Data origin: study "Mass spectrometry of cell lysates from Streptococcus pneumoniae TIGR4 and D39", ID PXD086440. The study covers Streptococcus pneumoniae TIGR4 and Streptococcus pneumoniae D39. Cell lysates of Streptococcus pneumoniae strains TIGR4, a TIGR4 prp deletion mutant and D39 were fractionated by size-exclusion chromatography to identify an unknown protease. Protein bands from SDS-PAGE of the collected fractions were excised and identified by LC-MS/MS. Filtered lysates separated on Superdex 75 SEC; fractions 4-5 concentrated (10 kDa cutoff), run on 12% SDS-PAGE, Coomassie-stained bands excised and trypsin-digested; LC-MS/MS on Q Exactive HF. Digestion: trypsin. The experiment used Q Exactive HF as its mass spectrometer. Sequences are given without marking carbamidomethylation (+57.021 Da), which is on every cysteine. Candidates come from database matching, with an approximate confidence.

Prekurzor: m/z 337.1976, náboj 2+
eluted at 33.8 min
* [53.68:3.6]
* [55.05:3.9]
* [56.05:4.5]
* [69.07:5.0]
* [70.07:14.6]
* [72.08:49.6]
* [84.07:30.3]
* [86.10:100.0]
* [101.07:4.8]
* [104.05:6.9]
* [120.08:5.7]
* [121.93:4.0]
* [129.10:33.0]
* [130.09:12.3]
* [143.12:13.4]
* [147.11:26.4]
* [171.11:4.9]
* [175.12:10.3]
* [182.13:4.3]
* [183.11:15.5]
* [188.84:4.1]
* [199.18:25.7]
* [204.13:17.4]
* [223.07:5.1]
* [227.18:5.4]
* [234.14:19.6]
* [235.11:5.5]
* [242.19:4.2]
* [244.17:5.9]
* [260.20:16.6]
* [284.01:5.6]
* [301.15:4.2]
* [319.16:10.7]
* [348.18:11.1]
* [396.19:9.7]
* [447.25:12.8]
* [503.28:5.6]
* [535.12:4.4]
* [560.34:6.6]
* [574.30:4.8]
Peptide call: VAALDGK
Assignment confidence: 0.85
Modified residues: none
Matched intensity: 52%
Bond coverage: 4 of 6
Source protein: Ketol-acid reductoisomerase (NADP(+)) (ilvC, Q04M32)
Measured neutral mass: 672.381 Da
Order not fixed by the main ion series: V1-A2, A3-L4
Annotation:
immonium V	72.08
immonium L/I	86.10
y1-H2O	129.10
y1-NH3	130.09
a2	143.12
y1	147.11
b2	171.11
y2	204.13
y3-H2O	301.15
y3	319.16
y5	503.28